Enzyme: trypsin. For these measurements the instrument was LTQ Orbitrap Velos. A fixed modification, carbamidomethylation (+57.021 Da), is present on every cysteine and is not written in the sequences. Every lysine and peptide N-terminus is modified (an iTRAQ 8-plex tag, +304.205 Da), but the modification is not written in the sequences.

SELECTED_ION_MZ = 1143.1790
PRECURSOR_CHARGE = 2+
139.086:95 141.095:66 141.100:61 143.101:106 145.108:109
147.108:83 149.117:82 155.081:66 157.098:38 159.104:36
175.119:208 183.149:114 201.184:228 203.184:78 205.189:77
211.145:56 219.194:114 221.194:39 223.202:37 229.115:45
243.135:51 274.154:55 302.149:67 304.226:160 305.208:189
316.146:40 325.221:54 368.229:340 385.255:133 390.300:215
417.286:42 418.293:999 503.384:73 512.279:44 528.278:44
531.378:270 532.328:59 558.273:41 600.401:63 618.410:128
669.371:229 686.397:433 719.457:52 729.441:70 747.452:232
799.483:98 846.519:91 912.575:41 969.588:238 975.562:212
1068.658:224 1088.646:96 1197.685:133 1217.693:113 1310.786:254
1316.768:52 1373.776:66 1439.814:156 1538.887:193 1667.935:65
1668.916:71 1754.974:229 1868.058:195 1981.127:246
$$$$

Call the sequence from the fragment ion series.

Precursor m/z 1143.1790, charge 2+, neutral mass 2284.343 Da.

y series (read from the C-terminus; start 19.018, water plus a proton):
y1 175.119: +156.101 = R
y3 385.255: +210.136 = possibly L/I + P (order not shown)
y4 532.328: +147.073 = F
y6 686.397: +154.069 = possibly G + P (order not shown)
y7 799.483: +113.086 = L/I
y8 912.575: +113.092 = L/I
y9 969.588: +57.013 = G
y10 1068.658: +99.070 = V
y11 1197.685: +129.027 = E
y12 1310.786: +113.101 = L/I
y13 1439.814: +129.028 = E
y14 1538.887: +99.073 = V
y15 1667.935: +129.048 = E
y16 1754.974: +87.039 = S
y17 1868.058: +113.084 = L/I
From the last y ion to the intact peptide (MH+): 417.29 = L/I with the terminal +304.21

b ladder, read from the N-terminal end, beginning with a proton (1.007):
b1 418.293: +417.286 = L/I with the terminal +304.21
b2 531.378: +113.085 = L/I
b3 618.410: +87.032 = S
b4 747.452: +129.042 = E
b5 846.519: +99.067 = V
b6 975.562: +129.043 = E
b7 1088.646: +113.084 = L/I
b8 1217.693: +129.047 = E
b9 1316.768: +99.075 = V
b10 1373.776: +57.008 = G

Sequence with mass gaps: LLSEVELEVGLL<154.069>F<210.136>R. Each L may be isoleucine.

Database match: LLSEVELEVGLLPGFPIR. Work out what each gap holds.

Gap 154.069 -> PG (154.074)
Gap 210.136 -> PI (210.137)
Calculated mass 2284.335 Da; observed 2284.343 Da.

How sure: confident, 99%
Labelled peaks:
ion	m/z
y1+	175.119
y3+	385.255
y4+	532.328
y6+	686.397
y7+	799.483
y8+	912.575
y9+	969.588
y10+	1068.658
y11+	1197.685
y12+	1310.786
y13+	1439.814
y14+	1538.887
y15+	1667.935
y16+	1754.974
y17+	1868.058
b1+	418.293
b2+	531.378
b3+	618.410
b4+	747.452
b5+	846.519
b6+	975.562
b7+	1088.646
b8+	1217.693
b9+	1316.768
b10+	1373.776
y3-NH3+	368.229
y6-NH3+	669.371
b3-H2O+	600.401
b4-H2O+	729.441
a1+	390.300
a2+	503.384
a4+	719.457
int. PG	155.081
int. VG	157.098
int. LP-CO	183.149
int. LP	211.145
int. EL	243.135
int. PGF	302.149